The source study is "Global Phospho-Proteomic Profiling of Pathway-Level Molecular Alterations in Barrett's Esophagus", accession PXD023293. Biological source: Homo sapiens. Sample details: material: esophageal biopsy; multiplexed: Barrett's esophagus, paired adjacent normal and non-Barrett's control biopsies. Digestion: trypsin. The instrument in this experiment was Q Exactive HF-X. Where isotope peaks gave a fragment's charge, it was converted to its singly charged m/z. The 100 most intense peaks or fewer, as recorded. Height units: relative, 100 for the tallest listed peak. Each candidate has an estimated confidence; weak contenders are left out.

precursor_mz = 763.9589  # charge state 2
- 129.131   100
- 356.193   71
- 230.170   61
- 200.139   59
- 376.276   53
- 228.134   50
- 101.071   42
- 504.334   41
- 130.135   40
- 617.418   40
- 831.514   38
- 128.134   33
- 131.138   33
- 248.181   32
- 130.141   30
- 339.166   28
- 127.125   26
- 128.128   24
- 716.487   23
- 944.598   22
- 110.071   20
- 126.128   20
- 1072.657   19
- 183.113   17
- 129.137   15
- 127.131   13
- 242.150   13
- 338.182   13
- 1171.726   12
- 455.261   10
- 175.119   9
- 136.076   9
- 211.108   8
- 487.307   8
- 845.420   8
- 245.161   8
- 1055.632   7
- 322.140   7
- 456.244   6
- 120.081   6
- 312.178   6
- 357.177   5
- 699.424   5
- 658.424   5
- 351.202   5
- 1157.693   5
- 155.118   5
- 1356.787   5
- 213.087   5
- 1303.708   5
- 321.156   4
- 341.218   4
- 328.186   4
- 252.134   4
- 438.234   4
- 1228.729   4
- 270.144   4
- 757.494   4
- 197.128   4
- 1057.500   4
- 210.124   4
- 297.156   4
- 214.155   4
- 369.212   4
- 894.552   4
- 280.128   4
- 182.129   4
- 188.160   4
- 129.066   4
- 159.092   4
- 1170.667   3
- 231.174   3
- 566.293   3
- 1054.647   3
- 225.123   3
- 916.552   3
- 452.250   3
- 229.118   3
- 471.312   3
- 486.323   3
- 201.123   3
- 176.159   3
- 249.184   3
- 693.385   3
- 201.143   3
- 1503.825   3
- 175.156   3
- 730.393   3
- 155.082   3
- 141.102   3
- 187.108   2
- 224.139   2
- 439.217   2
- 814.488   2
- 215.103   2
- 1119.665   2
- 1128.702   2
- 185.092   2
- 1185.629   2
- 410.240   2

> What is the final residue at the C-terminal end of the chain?
Residue: lysine (K).

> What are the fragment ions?
376.276 y1 +K(+229.16)
504.334 y2 +Q
617.418 y3 +L
716.487 y4 +V
831.514 y5 +D
944.598 y6 +I
1072.657 y7 +Q
1171.726 y8 +V
228.134 b2 +NL
356.193 b3 +Q
455.261 b4 +V
486.323 y2-18
487.307 y2-17
814.488 y5-17
1054.647 y7-18
1055.632 y7-17
210.124 b2-18
211.108 b2-17
338.182 b3-18
339.166 b3-17
438.234 b4-17
566.293 b5-17
200.139 a2
187.108 internal DV-28
201.123 internal ID-28
214.155 internal LQ-28
215.103 internal DV
229.118 internal ID
242.150 internal LQ
328.186 internal IDV
341.218 internal LQV
357.177 internal QID
456.244 internal VQID
101.071 imm Q
230.170 intact tag
126.128 reporter
127.125 reporter
127.131 reporter
128.128 reporter
128.134 reporter
129.131 reporter
129.137 reporter
130.135 reporter
130.141 reporter
131.138 reporter
201.143 a2 iso1
231.174 intact tag iso1

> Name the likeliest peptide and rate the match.
NLQVQIDVLQK(+229.16) [0.99]

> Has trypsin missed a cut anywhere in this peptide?
No missed sites.